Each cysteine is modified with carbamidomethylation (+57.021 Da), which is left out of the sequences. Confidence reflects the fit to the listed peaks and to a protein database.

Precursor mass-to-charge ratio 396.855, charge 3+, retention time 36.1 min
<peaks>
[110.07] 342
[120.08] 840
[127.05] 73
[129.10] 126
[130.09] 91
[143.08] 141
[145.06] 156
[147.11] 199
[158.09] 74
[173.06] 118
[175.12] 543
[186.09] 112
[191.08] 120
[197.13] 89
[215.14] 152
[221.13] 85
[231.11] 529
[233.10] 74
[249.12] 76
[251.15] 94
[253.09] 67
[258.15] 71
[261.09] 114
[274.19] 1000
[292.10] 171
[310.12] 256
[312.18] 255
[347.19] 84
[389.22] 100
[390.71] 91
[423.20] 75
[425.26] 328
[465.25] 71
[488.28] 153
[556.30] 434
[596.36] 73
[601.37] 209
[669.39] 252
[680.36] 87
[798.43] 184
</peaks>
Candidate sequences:
- DGSMEIMLHR: very high, 99%
Modified residues: none; Backbone bonds with an ion: 7 of 9; Observed mass: 1187.543 Da; Residues the ladder does not order: D1-G2, S3-M4
Identified fragments:
175.12  y1+
556.30  y4+
110.07  immonium H
425.26  y3+
312.18  y2+
669.39  y5+
798.43  y6+
145.06  a2+
173.06  b2+
390.71  y6-H2O++
158.09  y1-NH3+

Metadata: The peptides result from digestion with trypsin. Spectra were acquired on Orbitrap Fusion Lumos.